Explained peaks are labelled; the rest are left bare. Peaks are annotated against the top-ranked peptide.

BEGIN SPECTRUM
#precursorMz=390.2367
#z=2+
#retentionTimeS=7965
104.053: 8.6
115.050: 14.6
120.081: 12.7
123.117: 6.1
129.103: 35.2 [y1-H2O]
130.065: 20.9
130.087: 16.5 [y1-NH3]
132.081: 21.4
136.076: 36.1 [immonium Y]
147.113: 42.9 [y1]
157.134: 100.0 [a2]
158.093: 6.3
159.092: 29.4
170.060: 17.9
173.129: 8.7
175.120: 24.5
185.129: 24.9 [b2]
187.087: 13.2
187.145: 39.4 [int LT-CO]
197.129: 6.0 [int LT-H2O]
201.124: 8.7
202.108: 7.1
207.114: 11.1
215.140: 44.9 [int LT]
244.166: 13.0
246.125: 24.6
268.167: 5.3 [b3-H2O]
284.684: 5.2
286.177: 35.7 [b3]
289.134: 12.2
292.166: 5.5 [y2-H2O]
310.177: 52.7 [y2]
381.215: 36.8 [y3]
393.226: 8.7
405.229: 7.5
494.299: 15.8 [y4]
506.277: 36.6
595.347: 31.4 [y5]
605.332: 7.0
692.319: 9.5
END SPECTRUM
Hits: {"ALTLAYK": "high, 99%"}
Chemical formula: C37H62N8O10; Theoretical neutral mass: 778.4589 Da; Share of listed intensity explained: 61%; Bond coverage: 5 of 6; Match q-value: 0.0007; Measured neutral mass: 778.459 Da

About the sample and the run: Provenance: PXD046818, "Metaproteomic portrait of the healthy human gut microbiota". Sample conditions: organism: human gut metagenome; material: feces; clinical group: healthy. For digestion, trypsin was used. Spectra were recorded on orbitrap using HCD fragmentation.